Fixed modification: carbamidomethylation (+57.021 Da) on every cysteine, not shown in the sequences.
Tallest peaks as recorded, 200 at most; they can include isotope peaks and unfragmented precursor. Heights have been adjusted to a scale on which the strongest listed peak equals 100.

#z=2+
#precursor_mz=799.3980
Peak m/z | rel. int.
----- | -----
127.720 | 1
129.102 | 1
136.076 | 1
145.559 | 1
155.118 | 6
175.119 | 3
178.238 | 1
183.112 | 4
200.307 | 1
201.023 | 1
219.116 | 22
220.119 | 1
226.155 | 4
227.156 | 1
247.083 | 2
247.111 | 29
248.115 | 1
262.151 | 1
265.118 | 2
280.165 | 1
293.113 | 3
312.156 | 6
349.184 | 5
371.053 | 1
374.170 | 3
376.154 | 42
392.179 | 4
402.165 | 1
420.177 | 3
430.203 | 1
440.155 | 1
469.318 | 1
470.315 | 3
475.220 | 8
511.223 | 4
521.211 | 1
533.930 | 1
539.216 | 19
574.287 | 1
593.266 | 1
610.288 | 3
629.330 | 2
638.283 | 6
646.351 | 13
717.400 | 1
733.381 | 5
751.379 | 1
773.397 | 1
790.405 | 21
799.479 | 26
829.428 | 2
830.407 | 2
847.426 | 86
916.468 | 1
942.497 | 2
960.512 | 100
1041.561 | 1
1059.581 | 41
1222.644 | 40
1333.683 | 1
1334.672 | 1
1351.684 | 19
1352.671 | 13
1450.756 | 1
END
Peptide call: M[Oxidation]VEYVLGGSPTVSSR - very strong
Formula: C68H112N18O24S
Precursor mass error: -0.2 ppm
Share of listed intensity explained: 87%
Backbone bonds with an ion: 12 of 14
Peak identities:
960.512: y10
847.426: y9
376.154: b3
1059.581: y11
1222.644: y12
247.111: b2
219.116: a2
790.405: y8
1351.684: y13
539.216: b4
646.351: y6
475.220: b4-64
638.283: b5
312.156: b3-64
733.381: y7
349.184: y3
511.223: a4
183.112: b2-64
392.179: int(VEY)
293.113: int(EY)
374.170: int(VEY-18)
175.119: y1
610.288: a5
830.407: y9-17
942.497: y10-18
629.330: y6-17
265.118: int(EY-28)
220.119: a2+i
521.211: b4-18
1334.672: y13-17
1333.683: y13-18
1450.756: y14
248.115: b2+i
574.287: b5-64
262.151: y2
1041.561: y11-18
136.076: Imm-Y

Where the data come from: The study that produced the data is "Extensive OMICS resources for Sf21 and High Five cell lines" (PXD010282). Organisms in this study: Spodoptera frugiperda and Trichoplusia ni. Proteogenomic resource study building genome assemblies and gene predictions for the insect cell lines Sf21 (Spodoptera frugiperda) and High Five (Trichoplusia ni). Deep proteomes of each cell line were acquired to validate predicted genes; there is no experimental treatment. The sample: strain: High Five; material: cells; extract: tryptic peptides, high pH reversed-phase prefractionated; method: MaxQuant Andromeda peak list, HCD FTMS. Digestion: trypsin. Peaks come from MaxQuant's processed lists, in which most multiply charged fragments are given as 1+.